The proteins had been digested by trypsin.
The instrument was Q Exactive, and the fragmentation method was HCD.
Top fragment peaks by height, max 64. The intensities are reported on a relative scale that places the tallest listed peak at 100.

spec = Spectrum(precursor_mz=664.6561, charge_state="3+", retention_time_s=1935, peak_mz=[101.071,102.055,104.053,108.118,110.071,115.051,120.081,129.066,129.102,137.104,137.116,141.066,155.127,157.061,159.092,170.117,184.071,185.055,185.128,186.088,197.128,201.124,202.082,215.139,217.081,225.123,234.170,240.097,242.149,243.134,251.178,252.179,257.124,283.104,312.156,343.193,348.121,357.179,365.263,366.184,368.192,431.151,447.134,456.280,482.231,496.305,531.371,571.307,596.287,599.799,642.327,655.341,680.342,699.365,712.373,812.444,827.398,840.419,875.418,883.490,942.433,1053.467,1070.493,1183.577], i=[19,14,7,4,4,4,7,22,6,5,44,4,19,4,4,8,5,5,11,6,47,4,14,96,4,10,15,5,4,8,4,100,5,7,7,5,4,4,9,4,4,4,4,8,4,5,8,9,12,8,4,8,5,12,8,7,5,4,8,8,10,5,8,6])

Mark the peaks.
155.127  y1
252.179  y2
365.263  y3
496.305  y4
712.373  y6
827.398  y7
942.433  y8
1070.493  y9
1183.577  y10
875.418  y15^2
243.134  b2
137.116  y1-H2O
234.170  y2-H2O
1053.467  y9-NH3
225.123  b2-H2O
312.156  b3-H2O
102.055  a1
215.139  a2
184.071  internal-SN-H2O
201.124  internal-IS
202.082  internal-SN
217.081  internal-SE
242.149  internal-LQ
348.121  internal-SEM
357.179  internal-LQD
366.184  internal-NDK(+8)
431.151  internal-SNND
447.134  internal-DDSE
101.071  Imm-Q
104.053  Imm-M

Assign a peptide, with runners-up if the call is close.
EISNNDK(+8)LQDDSEMLPK(+8) (confidence 0.99)

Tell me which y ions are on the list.
y1, y2, y3, y4, y6, y7, y8, y9, y10 and y15.

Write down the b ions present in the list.
b2.

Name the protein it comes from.
Nibrin (NBN, O60934), residues 636 to 652.

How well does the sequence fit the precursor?
The m/z should be 664.6569 in theory, so the error is -1.2 ppm.